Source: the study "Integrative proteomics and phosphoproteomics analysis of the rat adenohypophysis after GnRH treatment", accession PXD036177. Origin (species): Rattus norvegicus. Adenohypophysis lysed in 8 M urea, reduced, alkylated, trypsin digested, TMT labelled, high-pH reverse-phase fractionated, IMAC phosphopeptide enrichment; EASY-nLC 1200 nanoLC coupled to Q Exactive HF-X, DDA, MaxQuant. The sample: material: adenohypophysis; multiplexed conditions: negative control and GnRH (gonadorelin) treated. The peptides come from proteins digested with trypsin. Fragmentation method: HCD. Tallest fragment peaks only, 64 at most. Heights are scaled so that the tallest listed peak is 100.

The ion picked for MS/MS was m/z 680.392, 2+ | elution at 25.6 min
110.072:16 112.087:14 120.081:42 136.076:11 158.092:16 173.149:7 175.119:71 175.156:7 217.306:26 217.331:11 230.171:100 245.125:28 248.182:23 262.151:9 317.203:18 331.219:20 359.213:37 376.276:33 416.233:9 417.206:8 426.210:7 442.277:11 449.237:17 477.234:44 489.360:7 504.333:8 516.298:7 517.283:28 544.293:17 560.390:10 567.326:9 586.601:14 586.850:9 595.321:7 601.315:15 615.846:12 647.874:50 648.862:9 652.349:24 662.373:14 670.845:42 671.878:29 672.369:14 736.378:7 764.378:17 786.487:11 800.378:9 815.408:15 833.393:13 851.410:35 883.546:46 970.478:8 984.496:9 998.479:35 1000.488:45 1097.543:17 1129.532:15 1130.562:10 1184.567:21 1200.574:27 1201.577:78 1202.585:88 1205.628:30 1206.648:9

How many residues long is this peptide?
8 amino acid residues.

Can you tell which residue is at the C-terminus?
K = lysine.

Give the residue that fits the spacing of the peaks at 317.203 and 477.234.
The step is 160.031; cysteine (C) with carbamidomethylation has residue mass 160.031 and matches it.

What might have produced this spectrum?
[+229.1629]-SC[+57.0215]PPEALK[+229.1629] [confident, 99%]

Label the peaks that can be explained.
230.171 cleaved tag, 317.203 b1, 376.276 y1, 442.277 y6++, 449.237 a2, 477.234 b2, 489.360 y2, 560.390 y3, 671.878 precursor-NH3++, 786.487 y5, 800.378 b5, 883.546 y6, 984.496 b7
Probably co-isolated: [+229.1629]-EGQGYSFVSR/2 at m/z 679.85, with 175.119 y1, 262.151 y2, 416.233 b2, 544.293 b3, 595.321 y5, 601.315 b4, 764.378 b5, 815.408 y7, 851.410 b6, 998.479 b7, 1000.488 y9, 1097.543 b8